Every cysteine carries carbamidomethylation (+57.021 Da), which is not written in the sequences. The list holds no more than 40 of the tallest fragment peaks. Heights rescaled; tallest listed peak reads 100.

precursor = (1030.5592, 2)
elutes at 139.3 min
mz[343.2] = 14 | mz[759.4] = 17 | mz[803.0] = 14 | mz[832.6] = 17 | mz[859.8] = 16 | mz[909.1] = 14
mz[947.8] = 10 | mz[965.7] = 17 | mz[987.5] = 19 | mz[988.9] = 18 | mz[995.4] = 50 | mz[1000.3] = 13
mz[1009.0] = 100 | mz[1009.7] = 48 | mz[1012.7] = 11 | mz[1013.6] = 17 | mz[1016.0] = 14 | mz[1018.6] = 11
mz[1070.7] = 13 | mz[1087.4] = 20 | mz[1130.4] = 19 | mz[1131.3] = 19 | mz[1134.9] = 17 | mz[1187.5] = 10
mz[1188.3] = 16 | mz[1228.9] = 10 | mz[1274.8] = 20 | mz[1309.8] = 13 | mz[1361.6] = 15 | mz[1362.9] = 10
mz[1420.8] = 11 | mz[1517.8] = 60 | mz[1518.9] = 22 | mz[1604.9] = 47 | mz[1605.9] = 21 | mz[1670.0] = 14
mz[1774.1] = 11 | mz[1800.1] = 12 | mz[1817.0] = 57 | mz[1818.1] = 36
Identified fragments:
ion	m/z
y7	832.6
y8 +R	988.9
y12	1420.8
y13 +P	1517.8
y14 +S	1604.9
y14 2+	803.0
y15 2+ +I	859.8
y17 2+ +IV	965.7
b3 +[+43.0058]-SIV	343.2
b11	1228.9
b15	1670.0
y9-NH3	1070.7
a7 or y13 2+	759.4
y16 2+ or b16 2+	909.1
b16-NH3 or y16-NH3	1800.1
y16 or b16	1817.0
y13 isotope	1518.9
y14 isotope	1605.9
Top hit: [+43.0058]-SIVISPFGEVRPCALFPK
Match confidence: 0.55

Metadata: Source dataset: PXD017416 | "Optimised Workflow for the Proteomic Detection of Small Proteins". The sample was sourced from Bacillus subtilis subsp. subtilis str. 168. Sample conditions: strain: 168 trp+; material: cells; extract: Lys-C digest; method: LTQ Orbitrap Elite, CID. Precursor fragmentation: CID. Fragment tolerance: 0.5 m/z.